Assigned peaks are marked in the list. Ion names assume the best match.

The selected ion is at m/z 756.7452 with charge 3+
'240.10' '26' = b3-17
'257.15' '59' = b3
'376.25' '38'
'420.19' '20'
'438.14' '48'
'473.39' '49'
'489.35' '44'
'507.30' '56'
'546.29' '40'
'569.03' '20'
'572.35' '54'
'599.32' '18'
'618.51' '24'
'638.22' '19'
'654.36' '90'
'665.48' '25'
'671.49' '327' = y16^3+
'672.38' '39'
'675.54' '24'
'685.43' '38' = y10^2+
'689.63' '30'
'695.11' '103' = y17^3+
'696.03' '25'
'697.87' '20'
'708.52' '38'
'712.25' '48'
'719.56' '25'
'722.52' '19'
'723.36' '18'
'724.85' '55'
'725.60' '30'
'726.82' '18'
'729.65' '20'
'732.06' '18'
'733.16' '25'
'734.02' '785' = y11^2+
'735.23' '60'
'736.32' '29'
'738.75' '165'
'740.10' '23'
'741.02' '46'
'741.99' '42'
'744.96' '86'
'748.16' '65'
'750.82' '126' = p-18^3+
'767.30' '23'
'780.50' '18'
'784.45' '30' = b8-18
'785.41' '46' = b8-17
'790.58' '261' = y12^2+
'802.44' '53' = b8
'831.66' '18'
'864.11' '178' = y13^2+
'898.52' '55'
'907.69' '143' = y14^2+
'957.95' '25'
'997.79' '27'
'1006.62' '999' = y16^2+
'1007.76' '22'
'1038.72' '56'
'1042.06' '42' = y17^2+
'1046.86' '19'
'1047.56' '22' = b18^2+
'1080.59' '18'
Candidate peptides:
1. QGAPTSFLPPEASQLK[+229.1629]PDR [confident]
Modifications: a TMT 6/10/11-plex tag on K16
Formula: C98[13C]4H163N26[15N]O31
Calculated monoisotopic mass: 2267.2113 Da
Backbone bonds with an ion: 8 of 18
Observed mass: 2267.214 Da
Stretches of unproven order: Q1-G2, P4-T5, P10-D18

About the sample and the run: This one is from Homo sapiens. The sample: run type: fraction series; strain: Jurkat; material: cells; health: T-cell acute lymphoblastic leukemia cell line; time: 4 hours; tmt channels: vehicle (DMSO) x3, ALV1 1 µM, ALV2 1 µM; fraction: 10. Cleavage enzyme: trypsin. These are CID spectra acquired on Orbitrap Fusion Lumos. The fragment scans are low resolution (about ±0.5 m/z).